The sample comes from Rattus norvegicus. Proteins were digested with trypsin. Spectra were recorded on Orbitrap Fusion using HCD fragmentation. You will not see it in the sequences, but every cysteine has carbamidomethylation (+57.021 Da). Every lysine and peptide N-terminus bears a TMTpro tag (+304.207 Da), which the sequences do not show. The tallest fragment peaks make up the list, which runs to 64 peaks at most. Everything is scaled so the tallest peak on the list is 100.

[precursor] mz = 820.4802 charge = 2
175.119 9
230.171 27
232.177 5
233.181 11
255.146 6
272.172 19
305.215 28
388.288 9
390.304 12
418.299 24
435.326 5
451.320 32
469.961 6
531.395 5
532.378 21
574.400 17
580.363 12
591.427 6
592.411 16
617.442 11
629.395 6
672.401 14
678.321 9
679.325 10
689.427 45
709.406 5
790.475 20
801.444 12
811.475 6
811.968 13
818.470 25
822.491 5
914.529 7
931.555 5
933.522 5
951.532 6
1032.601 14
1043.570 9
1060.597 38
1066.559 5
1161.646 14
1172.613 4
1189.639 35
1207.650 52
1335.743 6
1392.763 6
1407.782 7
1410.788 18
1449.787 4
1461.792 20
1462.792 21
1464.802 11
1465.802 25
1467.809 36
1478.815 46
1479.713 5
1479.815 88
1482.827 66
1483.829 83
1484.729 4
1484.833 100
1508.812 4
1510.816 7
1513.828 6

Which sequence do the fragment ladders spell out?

The precursor at m/z 820.4802, charge 2+, has a neutral mass of 1638.946 Da.

Stepping through the y ions from the C-terminus, beginning from water plus a proton (19.018):
y1 451.320: +432.302 = K(+304.21)
y2 580.363: +129.043 = E
y3 709.406: +129.043 = E
y4 822.491: +113.085 = L/I
y5 951.532: +129.041 = E
y6 1066.559: +115.027 = D
What remains between the final y ion and the whole peptide (MH+)? 573.39 = perhaps L/I + R, after taking off the terminal +304.21 (order unknown)

Reading the b ions from the N-terminus, with a proton (1.007) as the start:
b1 418.299: +417.292 = L/I with the terminal +304.21
b2 574.400: +156.101 = R
b3 689.427: +115.027 = D
b4 818.470: +129.043 = E
b5 931.555: +113.085 = L/I
b6 1060.597: +129.042 = E
b7 1189.639: +129.042 = E
MH+ - H2O - last b ion: 432.30 = K(+304.21)

Answer: the peptide is LRDEIEEK, with calculated mass 1638.944 Da. The masses do not tell L from I, so that choice is not read from the ladders.

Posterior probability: 99%
Annotated peaks: 305.215 -> whole tag; 390.304 -> a(1); 418.299 -> b(1); 451.320 -> y(1); 574.400 -> b(2); 580.363 -> y(2); 672.401 -> b(3)-NH3; 689.427 -> b(3); 709.406 -> y(3); 790.475 -> a(4); 801.444 -> b(4)-NH3; 811.475 -> parent-H2O²⁺; 811.968 -> parent-NH3²⁺; 818.470 -> b(4); 822.491 -> y(4); 914.529 -> b(5)-NH3; 931.555 -> b(5); 933.522 -> y(5)-H2O; 951.532 -> y(5); 1032.601 -> a(6); 1043.570 -> b(6)-NH3; 1060.597 -> b(6); 1066.559 -> y(6); 1161.646 -> a(7); 1172.613 -> b(7)-NH3; 1189.639 -> b(7)